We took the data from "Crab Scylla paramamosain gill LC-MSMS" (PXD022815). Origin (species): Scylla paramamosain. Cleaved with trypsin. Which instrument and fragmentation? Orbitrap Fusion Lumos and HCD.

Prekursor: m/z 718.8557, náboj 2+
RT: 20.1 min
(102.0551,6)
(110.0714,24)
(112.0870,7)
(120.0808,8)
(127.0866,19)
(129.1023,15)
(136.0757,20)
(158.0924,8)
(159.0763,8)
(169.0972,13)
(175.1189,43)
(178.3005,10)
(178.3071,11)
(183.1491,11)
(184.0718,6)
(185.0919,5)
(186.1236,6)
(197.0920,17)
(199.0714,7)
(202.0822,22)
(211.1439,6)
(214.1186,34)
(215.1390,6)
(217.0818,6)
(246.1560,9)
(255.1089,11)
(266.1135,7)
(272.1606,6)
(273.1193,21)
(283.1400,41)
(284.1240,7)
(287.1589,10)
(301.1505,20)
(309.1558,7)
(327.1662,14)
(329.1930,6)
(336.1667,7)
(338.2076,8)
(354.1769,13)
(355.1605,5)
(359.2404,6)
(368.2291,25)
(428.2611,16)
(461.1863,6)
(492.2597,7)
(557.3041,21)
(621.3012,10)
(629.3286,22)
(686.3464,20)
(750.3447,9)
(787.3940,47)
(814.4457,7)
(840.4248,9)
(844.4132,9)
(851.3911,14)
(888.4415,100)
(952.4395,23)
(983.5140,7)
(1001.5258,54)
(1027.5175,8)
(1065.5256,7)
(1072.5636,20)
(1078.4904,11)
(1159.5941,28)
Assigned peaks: 175.1189 is y1, 246.1560 is y2, 492.2597 is y4, 621.3012 is y5, 750.3447 is y6, 851.3911 is y7, 952.4395 is y8, 1065.5256 is y9, 214.1186 is b2, 301.1505 is b3, 158.0924 is y1-NH3, 329.1930 is y3-CH4SO, 428.2611 is y4-CH4SO, 557.3041 is y5-CH4SO, 686.3464 is y6-CH4SO, 787.3940 is y7-CH4SO, 888.4415 is y8-CH4SO, 1001.5258 is y9-CH4SO, 1072.5636 is y10-CH4SO, 1159.5941 is y11-CH4SO, 197.0920 is b2-NH3, 283.1400 is b3-H2O, 284.1240 is b3-NH3, 354.1769 is b4-H2O, 355.1605 is b4-NH3, 186.1236 is a2, 255.1089 is int. NSA-H2O, 272.1606 is int. SAL, 273.1193 is int. NSA, 461.1863 is int. TTEE, 102.0551 is immonium E, 112.0870 is immonium R-NH3
Proposed peptide: VNSALTTEEVM(ox)AR
Confidence: 0.99
Elemental formula: C58H101N17O23S; Error: -0.6 ppm; Share of listed intensity explained: 64%; Protein: Ornithine aminotransferase (O3P69_018722, A0AAW0SUL5); Measured neutral mass: 1435.697 Da; Stretches of unproven order: V1-N2, V10-M11